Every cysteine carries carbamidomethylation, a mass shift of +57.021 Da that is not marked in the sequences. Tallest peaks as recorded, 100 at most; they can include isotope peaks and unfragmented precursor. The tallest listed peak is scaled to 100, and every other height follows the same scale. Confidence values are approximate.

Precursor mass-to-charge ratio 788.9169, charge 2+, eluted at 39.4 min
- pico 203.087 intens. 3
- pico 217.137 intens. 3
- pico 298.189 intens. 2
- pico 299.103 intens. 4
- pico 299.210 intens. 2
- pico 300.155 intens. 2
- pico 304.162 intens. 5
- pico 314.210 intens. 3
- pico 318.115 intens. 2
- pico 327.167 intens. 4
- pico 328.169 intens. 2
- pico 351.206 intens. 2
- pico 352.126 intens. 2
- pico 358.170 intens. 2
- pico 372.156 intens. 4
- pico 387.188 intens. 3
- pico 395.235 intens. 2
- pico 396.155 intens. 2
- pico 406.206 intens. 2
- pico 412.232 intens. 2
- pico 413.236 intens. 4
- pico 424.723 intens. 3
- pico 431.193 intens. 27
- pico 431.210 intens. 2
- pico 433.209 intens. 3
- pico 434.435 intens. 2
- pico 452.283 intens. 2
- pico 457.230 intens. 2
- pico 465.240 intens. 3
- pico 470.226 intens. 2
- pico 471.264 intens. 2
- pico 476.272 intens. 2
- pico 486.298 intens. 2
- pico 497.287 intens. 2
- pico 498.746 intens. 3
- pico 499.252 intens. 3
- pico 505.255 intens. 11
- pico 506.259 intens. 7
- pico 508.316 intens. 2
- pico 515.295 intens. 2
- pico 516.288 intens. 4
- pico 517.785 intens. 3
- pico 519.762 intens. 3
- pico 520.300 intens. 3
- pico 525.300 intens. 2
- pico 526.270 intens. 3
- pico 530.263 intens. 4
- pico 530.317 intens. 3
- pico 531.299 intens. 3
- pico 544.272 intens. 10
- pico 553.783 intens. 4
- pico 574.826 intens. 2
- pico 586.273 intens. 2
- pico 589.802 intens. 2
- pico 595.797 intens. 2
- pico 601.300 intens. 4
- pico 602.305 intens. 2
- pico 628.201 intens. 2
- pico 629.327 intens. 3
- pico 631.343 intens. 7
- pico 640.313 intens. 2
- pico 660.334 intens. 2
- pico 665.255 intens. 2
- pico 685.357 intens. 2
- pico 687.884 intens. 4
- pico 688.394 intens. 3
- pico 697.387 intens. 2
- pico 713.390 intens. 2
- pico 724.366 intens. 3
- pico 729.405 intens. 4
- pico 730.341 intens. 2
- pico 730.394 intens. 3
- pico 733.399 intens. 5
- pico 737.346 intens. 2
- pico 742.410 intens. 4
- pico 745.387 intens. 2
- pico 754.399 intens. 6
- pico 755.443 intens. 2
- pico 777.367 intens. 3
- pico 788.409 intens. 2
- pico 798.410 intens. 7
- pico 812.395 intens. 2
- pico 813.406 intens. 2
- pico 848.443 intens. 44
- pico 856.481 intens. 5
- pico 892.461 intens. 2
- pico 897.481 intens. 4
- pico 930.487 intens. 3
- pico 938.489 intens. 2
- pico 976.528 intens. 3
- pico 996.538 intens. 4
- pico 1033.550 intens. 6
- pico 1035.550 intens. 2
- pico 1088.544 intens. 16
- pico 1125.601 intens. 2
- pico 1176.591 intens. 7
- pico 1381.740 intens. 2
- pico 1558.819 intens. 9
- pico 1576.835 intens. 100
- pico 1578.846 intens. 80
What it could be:
#1 AMLDLGKPVFGICR 0.99
Mods: only the fixed ones
Elemental formula: C70H117N19O18S2
Calculated mass: 1575.8265 Da
Protein: Glutamine amidotransferase, class I (CCNA_03234, A0A0H3CCN4)
Explained peaks: 203.087 = b(2), 299.210 = int. LGK, 424.723 = y(7)(2+), 431.193 = b(4), 431.210 = y(3)-NH3, 505.255 = y(4), 506.259 = y(4) isotope, 526.270 = b(5)-H2O, 544.272 = b(5), 601.300 = b(6), 602.305 = b(6) isotope, 631.343 = y(11)(2+), 687.884 = y(12)(2+), 729.405 = b(7), 848.443 = y(7), 976.528 = y(8), 1033.550 = y(9), 1576.835 = precursor

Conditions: The sample under study is from Caulobacter vibrioides NA1000. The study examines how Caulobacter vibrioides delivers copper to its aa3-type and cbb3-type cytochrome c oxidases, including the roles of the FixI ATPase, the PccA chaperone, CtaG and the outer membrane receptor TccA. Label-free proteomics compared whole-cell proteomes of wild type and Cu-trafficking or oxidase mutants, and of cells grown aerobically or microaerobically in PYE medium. Conditions of this sample: strain: NA1000; material: whole cells. Peptides were produced with trypsin as the protease. Instrument | timsTOF Pro.